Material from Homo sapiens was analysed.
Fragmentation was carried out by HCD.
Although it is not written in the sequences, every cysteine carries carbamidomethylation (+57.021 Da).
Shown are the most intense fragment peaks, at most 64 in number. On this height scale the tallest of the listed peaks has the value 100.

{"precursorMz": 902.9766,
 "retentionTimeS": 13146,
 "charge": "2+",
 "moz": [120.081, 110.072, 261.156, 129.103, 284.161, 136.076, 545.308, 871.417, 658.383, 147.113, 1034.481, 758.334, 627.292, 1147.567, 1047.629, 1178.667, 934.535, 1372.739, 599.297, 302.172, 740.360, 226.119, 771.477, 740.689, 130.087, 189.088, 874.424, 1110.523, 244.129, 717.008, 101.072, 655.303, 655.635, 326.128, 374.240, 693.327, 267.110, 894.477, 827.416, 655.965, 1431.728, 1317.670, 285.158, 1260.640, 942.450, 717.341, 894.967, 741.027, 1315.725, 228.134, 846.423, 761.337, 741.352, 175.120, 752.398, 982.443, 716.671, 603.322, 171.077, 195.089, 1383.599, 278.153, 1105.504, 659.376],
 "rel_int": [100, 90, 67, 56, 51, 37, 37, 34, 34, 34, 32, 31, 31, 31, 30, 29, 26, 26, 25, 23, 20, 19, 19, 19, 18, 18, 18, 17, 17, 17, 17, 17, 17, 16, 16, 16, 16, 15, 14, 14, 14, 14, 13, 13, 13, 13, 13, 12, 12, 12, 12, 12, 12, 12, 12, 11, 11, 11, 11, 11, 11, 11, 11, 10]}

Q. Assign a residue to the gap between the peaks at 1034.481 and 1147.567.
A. Difference 113.086, in line with leucine or isoleucine (L/I) (residue mass 113.084).

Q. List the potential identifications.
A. STLMGHMLYLLGNINK
Conf.: near certain

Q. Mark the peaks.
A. 147.113: y1 | 261.156: y2 | 374.240: y3 | 545.308: y5 | 658.383: y6 | 771.477: y7 | 934.535: y8 | 1047.629: y9 | 1178.667: y10 | 1315.725: y11 | 1372.739: y12 | 752.398: y13++ | 189.088: b2 | 302.172: b3 | 627.292: b6 | 758.334: b7 | 871.417: b8 | 1034.481: b9 | 1147.567: b10 | 1260.640: b11 | 1317.670: b12 | 1431.728: b13 | 129.103: y1-H2O | 130.087: y1-NH3 | 244.129: y2-NH3 | 171.077: b2-H2O | 284.161: b3-H2O | 599.297: a6 | 894.477: precursor-NH3++ | 195.089: internal GH | 228.134: internal NI | 285.158: internal LGN | 326.128: internal MGH | 110.072: imm(H) | 136.076: imm(Y)

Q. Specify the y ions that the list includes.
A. y1, y2, y3, y5, y6, y7, y8, y9, y10, y11, y12 and y13.

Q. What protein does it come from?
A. HBS1-like protein (HBS1L, Q9Y450), residues 274 to 289.